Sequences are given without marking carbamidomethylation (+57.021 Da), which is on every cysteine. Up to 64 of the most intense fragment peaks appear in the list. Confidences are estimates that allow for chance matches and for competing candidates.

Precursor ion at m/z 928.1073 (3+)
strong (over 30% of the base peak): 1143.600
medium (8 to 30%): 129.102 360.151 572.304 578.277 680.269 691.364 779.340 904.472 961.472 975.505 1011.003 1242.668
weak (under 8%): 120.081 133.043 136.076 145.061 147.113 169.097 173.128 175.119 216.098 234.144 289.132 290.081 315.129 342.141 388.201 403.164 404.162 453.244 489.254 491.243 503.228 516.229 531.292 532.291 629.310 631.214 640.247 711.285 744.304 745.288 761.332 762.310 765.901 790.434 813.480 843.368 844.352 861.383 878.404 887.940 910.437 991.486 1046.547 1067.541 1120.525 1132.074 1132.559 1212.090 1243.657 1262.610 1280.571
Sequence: GSNTCELVFEDCKVPAANVLSQESK - 99%
Mods: only the fixed ones; Formula: C116H188N32O43S2; Bond coverage: 20 of 24; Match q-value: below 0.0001; Species: Mus musculus; Neutral mass: 2781.300 Da; Order not shown by the fragments: G1-S2, E10-D11, C12-K13, Q22-E23
Peaks accounted for: 120.081 (imm. F), 129.102 (y1-H2O+), 133.043 (imm. C(cam)), 145.061 (b2+), 147.113 (y1+), 169.097 (int PA), 216.098 (int NT), 234.144 (y2+), 289.132 (int CK), 290.081 (int CE), 342.141 (b4-H2O+), 360.151 (b4+), 388.201 (int CKV), 403.164 (int CEL), 404.162 (int DCK), 453.244 (int PAANV), 491.243 (y4+), 503.228 (int DCKV), 572.304 (y11++), 578.277 (y5+), 631.214 (b6-H2O+), 691.364 (y6+), 744.304 (b7-H2O+), 745.288 (b7-NH3+), 762.310 (b7+), 765.901 (y14++), 790.434 (y7+), 843.368 (b8-H2O+), 844.352 (b8-NH3+), 861.383 (b8+), 887.940 (y16++), 904.472 (y8+), 961.472 (y17++), 975.505 (y9+), 1011.003 (y18++), 1046.547 (y10+), 1067.541 (y19++), 1132.074 (y20++), 1143.600 (y11+), 1212.090 (y21++), 1242.668 (y12+), 1262.610 (y22++)

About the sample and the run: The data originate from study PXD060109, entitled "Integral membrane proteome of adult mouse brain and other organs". Organism of origin: Mus musculus. Recorded for this sample: genotype: wild type; material: kidney; extract: integral membrane fraction (carbonate-extracted); time: adult. Proteins were proteolysed with trypsin.